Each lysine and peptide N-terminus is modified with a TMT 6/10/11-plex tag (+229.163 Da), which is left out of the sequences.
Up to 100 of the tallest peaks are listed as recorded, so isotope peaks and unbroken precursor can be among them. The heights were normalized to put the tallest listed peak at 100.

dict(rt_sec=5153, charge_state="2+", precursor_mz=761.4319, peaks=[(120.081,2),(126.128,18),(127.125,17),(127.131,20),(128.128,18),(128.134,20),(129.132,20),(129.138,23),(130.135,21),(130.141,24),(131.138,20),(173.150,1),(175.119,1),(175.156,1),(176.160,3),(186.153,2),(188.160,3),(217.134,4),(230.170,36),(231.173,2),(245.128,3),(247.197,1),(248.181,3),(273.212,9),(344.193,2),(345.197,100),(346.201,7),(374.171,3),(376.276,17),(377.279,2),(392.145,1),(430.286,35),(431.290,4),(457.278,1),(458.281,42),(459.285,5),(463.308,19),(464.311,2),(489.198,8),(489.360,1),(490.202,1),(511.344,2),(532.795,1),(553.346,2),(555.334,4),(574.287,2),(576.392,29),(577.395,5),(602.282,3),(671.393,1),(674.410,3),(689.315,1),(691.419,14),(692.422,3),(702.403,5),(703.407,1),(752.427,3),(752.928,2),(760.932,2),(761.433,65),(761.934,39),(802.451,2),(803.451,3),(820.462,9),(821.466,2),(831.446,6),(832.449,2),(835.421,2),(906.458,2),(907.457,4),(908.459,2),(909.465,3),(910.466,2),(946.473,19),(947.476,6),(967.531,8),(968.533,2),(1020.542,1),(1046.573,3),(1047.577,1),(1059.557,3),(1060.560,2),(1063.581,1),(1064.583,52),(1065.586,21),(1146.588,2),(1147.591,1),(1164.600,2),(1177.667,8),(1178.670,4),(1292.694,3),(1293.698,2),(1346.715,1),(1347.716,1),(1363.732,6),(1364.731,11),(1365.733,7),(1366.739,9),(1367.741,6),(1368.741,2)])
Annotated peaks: 376.276: y1 +K | 463.308: y2 +S | 576.392: y3 +L | 691.419: y4 +D | 820.462: y5 +E | 967.531: y6 +F | 1064.583: y7 +P | 532.795: y7 2+ | 1177.667: y8 +I | 345.197: b1 +D | 458.281: b2 +I | 555.334: b3 +P | 702.403: b4 +F | 831.446: b5 +E | 946.473: b6 +D | 1059.557: b7 +L | 1146.588: b8 +S | 802.451: y5-H2O | 1046.573: y7-H2O | 430.286: a2 | 674.410: a4 | 803.451: a5 | 752.427: parent-H2O 2+ | 761.433: parent 2+ | 217.134: int PF-CO | 245.128: int PF | 374.171: int PFE | 392.145: int FED | 489.198: int PFED | 602.282: int PFEDL | 689.315: int PFEDLS | 120.081: imm(F) | 230.170: whole tag | 126.128: reporter | 127.125: reporter | 127.131: reporter | 128.128: reporter | 128.134: reporter | 129.132: reporter | 129.138: reporter | 130.135: reporter | 130.141: reporter | 131.138: reporter | 231.173: whole tag isotope | 346.201: b1 isotope | 377.279: y1 isotope | 431.290: a2 isotope | 459.285: b2 isotope | 464.311: y2 isotope | 490.202: int PFED isotope | 577.395: y3 isotope | 692.422: y4 isotope | 703.407: b4 isotope | 752.928: parent-H2O 2+ isotope | 761.934: parent 2+ isotope | 821.466: y5 isotope | 832.449: b5 isotope | 947.476: b6 isotope | 968.533: y6 isotope | 1047.577: y7-H2O isotope | 1060.560: b7 isotope | 1065.586: y7 isotope | 1147.591: b8 isotope | 1178.670: y8 isotope
Best match: DIPFEDLSK (confident, 99%)
Modifications: only the fixed ones | Formula: C64[13C]8H114N12[15N]2O21 | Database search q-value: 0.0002 | Neutral mass: 1520.849 Da | Order taken from the database: none

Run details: The sample comes from Drosophila melanogaster. Experimental condition: run type: fraction series; strain: w1118; material: thorax (skeletal muscle), male; mixed conditions: age 1 week and 8 weeks; fraction: 12. Cleavage enzyme: trypsin. Mass spectrometer: Orbitrap Fusion. Fragmentation method: HCD.